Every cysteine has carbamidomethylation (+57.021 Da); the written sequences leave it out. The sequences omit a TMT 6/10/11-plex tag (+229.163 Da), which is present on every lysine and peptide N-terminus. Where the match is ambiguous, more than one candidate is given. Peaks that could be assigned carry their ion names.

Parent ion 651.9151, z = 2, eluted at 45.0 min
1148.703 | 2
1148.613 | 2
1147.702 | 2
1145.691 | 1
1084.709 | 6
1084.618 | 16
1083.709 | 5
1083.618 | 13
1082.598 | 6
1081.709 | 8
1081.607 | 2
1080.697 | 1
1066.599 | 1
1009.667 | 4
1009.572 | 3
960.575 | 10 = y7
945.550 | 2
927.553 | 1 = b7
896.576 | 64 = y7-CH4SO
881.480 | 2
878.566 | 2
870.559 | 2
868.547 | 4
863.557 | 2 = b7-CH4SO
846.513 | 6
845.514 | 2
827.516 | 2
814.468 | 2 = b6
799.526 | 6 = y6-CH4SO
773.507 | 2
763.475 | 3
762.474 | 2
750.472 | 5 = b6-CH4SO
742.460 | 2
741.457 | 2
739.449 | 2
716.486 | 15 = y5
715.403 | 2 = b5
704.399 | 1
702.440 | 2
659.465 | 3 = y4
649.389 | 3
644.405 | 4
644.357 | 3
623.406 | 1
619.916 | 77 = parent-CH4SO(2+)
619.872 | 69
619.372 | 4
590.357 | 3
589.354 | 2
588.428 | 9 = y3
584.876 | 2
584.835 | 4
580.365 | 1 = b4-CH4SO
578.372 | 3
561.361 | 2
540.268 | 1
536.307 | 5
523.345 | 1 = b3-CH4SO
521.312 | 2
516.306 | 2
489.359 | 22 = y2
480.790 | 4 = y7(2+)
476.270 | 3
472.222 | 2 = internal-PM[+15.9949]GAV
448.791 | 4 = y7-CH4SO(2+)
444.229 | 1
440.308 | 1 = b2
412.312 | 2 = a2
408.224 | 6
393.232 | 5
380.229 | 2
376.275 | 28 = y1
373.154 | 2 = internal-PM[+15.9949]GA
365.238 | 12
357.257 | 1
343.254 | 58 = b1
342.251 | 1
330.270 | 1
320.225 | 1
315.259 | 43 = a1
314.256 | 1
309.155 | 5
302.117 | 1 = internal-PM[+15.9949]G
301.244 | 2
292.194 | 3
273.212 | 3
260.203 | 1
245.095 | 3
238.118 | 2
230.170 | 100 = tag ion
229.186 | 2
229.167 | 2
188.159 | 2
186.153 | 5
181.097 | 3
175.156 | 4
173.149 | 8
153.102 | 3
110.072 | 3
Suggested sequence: LPM[+15.9949]GAVIK
How sure: 0.99
Elemental formula: C54[13C]8H109N11[15N]2O14S; Matched intensity: 60%; Protein match: Amine oxidase [flavin-containing] A (Maoa, P21396)

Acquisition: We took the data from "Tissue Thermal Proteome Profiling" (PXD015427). The sample was sourced from Rattus norvegicus. Thermal proteome profiling is applied to tissues from animals dosed with the histone deacetylase inhibitor panobinostat, and to whole blood, to map proteome-wide thermal stability and organ-specific target and off-target engagement. Samples heated across a temperature range are multiplexed with TMT10 labels, so each run holds several temperature points. Peptides were produced with trypsin as the protease. MS instrument: Q Exactive | fragmentation: HCD.